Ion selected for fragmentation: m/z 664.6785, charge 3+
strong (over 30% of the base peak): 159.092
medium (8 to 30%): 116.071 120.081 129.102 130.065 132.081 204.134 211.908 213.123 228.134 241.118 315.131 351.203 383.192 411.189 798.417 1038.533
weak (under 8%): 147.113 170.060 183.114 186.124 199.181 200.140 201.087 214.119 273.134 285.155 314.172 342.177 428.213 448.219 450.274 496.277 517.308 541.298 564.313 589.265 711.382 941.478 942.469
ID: LNGE(+14.02)LINWPE(+14.02)SFNVFGK
Estimated probability: 0.90
Calculated monoisotopic mass: 1991.0153 Da | Intensity explained: 77% | Bonds covered: 13 of 16 | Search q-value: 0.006 | Organism: Bacillus subtilis | Neutral mass: 1991.014 Da | Residues whose order the peaks leave open: L1-N2, I6-W8
Interpreted peaks:
y1: 147.11
y2: 204.13
y3: 351.20
y4: 450.27
y5: 564.31
y6: 711.38
y7: 798.42
y8: 941.48
y9: 1038.53
b2: 228.13
b3: 285.16
b4: 428.21
b5: 541.30
y1-H2O: 129.10
y2-H2O: 186.12
b4-NH3: 411.19
a2: 200.14
internal-GE(+14.02): 201.09
internal-PE(+14.02)-CO: 213.12
internal-NV: 214.12
internal-PE(+14.02): 241.12
internal-GE(+14.02)L: 314.17
internal-NGE(+14.02): 315.13
internal-SFNV: 448.22
internal-PE(+14.02)SFN: 589.27
F immonium: 120.08
W immonium: 159.09

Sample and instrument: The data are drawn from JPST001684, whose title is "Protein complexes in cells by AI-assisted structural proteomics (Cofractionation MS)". The sample was prepared from Bacillus subtilis subsp. subtilis str. 168. The enzyme used for digestion was trypsin. The peptides were measured on Q Exactive.